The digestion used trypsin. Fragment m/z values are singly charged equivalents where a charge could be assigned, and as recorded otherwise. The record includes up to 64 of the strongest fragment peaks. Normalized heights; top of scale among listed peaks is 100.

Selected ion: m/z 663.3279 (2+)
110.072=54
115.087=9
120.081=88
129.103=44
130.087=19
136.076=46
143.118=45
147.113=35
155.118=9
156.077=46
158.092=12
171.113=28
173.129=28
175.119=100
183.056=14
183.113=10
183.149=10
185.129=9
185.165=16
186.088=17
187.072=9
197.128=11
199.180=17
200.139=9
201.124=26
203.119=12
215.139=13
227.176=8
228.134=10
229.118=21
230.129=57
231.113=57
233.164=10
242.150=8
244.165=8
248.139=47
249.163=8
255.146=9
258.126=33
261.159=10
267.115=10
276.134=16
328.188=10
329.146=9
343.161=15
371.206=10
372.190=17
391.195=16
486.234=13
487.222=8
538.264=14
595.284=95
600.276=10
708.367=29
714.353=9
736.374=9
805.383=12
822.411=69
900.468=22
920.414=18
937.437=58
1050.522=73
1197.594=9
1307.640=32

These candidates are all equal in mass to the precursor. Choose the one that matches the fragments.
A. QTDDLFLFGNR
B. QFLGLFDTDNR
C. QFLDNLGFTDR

C
Looking at matched b and y ions, we get 2 for A, 5 for B and 10 for C.

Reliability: 0.99
What each peak is: y1 175.119, y5 595.284, imm. F 120.081, y9 1050.522, y7 822.411, y8 937.437, a2 248.139, int(LG-CO) 143.118, b2-H2O 258.126, y6 708.367, int(LG) 171.113, int(LD-CO) 201.124, int(LD) 229.118, y8-NH3 920.414, b3-NH3 372.190, y3 391.195, b2 276.134, int(LDN) 343.161, y4 538.264, b4-H2O 486.234, y7-NH3 805.383, y1-NH3 158.092, b5-H2O 600.276, int(FL) 261.159, int(FL-CO) 233.164, b3-H2O 371.206, int(NL) 228.134, b6-NH3 714.353, y10 1197.594, int(NL-CO) 200.139, b4-NH3 487.222